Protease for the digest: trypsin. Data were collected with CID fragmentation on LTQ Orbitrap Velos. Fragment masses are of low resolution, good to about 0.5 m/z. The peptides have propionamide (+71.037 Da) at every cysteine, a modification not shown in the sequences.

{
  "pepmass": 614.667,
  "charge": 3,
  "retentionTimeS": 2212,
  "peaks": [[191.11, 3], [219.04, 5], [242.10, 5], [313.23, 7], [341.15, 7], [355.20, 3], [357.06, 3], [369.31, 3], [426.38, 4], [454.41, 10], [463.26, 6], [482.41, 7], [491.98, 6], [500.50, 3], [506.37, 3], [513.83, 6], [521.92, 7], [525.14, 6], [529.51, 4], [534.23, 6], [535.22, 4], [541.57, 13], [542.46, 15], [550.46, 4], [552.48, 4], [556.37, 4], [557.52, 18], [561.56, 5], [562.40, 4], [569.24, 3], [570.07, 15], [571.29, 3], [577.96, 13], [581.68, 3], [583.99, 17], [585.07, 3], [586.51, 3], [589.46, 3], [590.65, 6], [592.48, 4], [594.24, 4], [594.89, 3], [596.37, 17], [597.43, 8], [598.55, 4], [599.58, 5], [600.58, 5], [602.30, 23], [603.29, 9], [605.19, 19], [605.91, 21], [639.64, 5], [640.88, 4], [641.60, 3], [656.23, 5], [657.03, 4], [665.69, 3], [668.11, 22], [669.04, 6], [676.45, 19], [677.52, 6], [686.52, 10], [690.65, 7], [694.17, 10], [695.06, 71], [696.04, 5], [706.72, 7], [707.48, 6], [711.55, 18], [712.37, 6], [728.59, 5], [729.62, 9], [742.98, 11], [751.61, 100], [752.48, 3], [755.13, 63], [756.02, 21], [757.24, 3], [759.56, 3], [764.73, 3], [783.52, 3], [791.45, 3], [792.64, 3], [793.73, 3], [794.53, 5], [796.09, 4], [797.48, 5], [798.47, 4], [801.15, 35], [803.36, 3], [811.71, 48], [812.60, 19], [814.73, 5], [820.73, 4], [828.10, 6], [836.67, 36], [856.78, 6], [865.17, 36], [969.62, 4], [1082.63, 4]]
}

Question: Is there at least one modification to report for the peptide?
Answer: No modification to report.

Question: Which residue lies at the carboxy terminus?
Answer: Lysine, symbol K.

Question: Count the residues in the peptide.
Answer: Residues: 19.

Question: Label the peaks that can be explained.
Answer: 463.26 y5; 676.45 y7; 542.46 y11^2+; 577.96 y12^2+; 695.06 y14^2+; 751.61 y15^2+; 801.15 y16^2+; 836.67 y17^2+; 865.17 y18^2+; 242.10 b3; 341.15 b4; 454.41 b5; 759.56 b8; 583.99 b12^2+; 677.52 y7 isotope

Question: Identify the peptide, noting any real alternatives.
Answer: LGAVLYAAGHNVNVASSAK
Certainty: confident, 99%